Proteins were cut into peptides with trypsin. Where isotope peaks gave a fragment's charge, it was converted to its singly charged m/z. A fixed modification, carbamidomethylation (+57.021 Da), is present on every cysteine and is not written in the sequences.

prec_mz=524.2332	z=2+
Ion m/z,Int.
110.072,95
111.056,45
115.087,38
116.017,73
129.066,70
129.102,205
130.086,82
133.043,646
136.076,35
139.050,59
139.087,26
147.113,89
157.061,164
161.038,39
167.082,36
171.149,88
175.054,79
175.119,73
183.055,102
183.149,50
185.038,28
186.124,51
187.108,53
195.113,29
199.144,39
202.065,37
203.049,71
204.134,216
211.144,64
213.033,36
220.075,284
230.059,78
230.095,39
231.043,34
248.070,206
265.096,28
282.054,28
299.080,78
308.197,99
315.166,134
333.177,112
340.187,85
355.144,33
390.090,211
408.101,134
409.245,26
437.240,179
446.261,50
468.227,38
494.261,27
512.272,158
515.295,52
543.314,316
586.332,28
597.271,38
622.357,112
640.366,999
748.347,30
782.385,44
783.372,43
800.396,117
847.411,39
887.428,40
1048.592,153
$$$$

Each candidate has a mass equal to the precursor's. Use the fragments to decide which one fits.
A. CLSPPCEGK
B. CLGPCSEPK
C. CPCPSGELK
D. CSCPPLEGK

CSCPPLEGK, listed as D. Matched b and y ions stand at 4 for A, 2 for B, 3 for C and 10 for D.

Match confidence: 99%
Assigned peaks: 129.102: y1-H2O, 130.086: y1-NH3, 133.043: a1, 147.113: y1, 183.149: int PL-CO, 186.124: y2-H2O, 187.108: y2-NH3, 195.113: int PP, 204.134: y2, 211.144: int PL, 220.075: a2, 230.059: b2-H2O, 248.070: b2, 308.197: int PPL, 315.166: y3-H2O, 333.177: y3, 340.187: int PLE, 355.144: int CPP, 390.090: b3-H2O, 408.101: b3, 437.240: int PPLE, 446.261: y4, 468.227: int CPPL, 494.261: int PPLEG, 543.314: y5, 622.357: y6-H2O, 640.366: y6, 782.385: y7-H2O, 783.372: y7-NH3, 800.396: y7, 887.428: y8